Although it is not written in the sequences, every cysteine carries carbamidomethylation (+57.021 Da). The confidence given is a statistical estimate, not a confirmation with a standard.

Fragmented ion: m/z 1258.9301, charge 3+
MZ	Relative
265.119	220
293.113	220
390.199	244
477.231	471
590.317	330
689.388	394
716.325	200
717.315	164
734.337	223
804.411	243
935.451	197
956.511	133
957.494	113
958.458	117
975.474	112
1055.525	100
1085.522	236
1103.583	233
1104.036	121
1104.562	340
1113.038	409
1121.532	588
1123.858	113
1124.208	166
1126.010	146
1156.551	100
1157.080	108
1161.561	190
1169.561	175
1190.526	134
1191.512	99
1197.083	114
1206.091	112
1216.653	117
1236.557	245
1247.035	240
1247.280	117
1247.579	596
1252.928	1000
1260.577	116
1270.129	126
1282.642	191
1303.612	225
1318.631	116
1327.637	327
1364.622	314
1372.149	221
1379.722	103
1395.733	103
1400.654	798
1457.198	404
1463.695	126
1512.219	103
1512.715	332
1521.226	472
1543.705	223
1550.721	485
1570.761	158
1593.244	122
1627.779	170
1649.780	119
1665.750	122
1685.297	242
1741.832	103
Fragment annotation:
- y4, 390.199
- y5 +S, 477.231
- y6 +L, 590.317
- y7 +V, 689.388
- y8 +D, 804.411
- y9 +M, 935.451
- y10 +W, 1121.532
- y11 +D, 1236.557
- y12 +Q, 1364.622
- y13 +V, 1463.695
- y14 +S, 1550.721
- y15 +D, 1665.750
- y20 2+, 1126.010
- y21 2+ +E, 1190.526
- y23 2+ +IL, 1303.612
- y24 2+ +H, 1372.149
- y25 2+ +G, 1400.654
- y26 2+ +L, 1457.198
- y27 2+ +Q, 1521.226
- y28 2+ +V, 1570.761
- y29 2+ +N, 1627.779
- y30 2+ +D, 1685.297
- y31 2+ +L, 1741.832
- y31 3+, 1161.561
- b2 +EY, 293.113
- b6, 734.337
- b8 +QL, 975.474
- b10 +GH, 1169.561
- b11 +I, 1282.642
- b12 +L, 1395.733
- b18 2+, 1055.525
- b19 2+ +D, 1113.038
- b20 2+ +S, 1156.551
- b21 2+ +V, 1206.091
- b22 2+ +Q, 1270.129
- b23 2+ +D, 1327.637
- b26 2+ +WMD, 1543.705
- b27 2+ +V, 1593.244
- b28 2+ +L, 1649.780
- y27-H2O 2+, 1512.219
- y27-NH3 2+, 1512.715
- b6-H2O, 716.325
- b6-NH3, 717.315
- b8-NH3, 958.458
- b19-H2O 2+, 1104.036
- b21-H2O 2+, 1197.083
- b23-H2O 2+, 1318.631
- a2, 265.119
- precursor-H2O 3+, 1252.928
Leading candidate: EYLDNVQLGHILEREGGWDSVQDWMDVLSGGEK
Estimated confidence: very strong, 99%
Close rivals: none
Modifications: none; Mass error: +1.4 ppm; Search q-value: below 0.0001; Protein match: ATP-binding cassette sub-family D member 3 (Abcd3, P55096); Protein positions: 544-576; Residues whose order the peaks leave open: E1-Y2, R14-W18, G30-K33

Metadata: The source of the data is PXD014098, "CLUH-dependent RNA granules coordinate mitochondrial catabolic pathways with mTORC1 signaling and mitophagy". Biological source: Mus musculus. Sample conditions: material: primary hepatocytes; genotype: liver-specific Cluh knockout. Cleavage enzyme: trypsin. Mass spectrometer Q Exactive, fragmentation HCD.